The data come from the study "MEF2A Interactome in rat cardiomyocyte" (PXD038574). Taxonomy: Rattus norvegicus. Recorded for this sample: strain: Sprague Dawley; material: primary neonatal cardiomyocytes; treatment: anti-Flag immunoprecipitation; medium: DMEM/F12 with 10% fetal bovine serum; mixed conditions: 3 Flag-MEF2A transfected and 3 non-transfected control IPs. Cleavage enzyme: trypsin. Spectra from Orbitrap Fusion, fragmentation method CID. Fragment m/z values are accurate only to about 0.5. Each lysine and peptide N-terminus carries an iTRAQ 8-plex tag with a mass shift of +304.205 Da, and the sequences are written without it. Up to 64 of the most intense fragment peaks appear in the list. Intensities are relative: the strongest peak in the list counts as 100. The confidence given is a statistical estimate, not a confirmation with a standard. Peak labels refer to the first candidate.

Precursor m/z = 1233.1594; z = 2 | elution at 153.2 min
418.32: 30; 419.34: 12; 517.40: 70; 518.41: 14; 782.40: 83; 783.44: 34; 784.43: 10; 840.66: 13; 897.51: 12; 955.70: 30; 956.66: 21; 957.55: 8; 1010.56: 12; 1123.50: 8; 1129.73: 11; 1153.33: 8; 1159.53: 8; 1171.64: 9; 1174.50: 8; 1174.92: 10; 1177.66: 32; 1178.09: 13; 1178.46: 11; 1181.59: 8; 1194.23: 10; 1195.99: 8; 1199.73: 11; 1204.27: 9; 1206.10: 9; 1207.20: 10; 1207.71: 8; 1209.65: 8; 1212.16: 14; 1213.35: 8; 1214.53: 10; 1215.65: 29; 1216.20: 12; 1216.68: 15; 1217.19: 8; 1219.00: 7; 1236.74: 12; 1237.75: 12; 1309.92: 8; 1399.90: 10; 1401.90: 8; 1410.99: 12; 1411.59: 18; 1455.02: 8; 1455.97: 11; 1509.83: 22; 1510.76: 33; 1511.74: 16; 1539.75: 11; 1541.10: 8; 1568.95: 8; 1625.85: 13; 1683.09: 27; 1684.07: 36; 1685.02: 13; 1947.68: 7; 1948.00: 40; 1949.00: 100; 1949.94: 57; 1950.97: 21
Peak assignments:
ion	m/z
y7	782.40
b2	517.40
y18	1948.00
y7 M+1	783.44
b6	955.70
b1	418.32
b13	1683.09
y14	1509.83
b6 M+1	956.66
b2 M+1	518.41
b5	840.66
y9	1010.56
y11	1236.74
y11 M+1	1237.75
b1 M+1	419.34
y8	897.51
b11	1455.02
y10	1123.50
Candidates: {"LVPLLDTGDIIIDGGNSEYR at M+1": 0.40, "none of these": 0.60}
Measured neutral mass: 2464.304 Da (M+1 peak)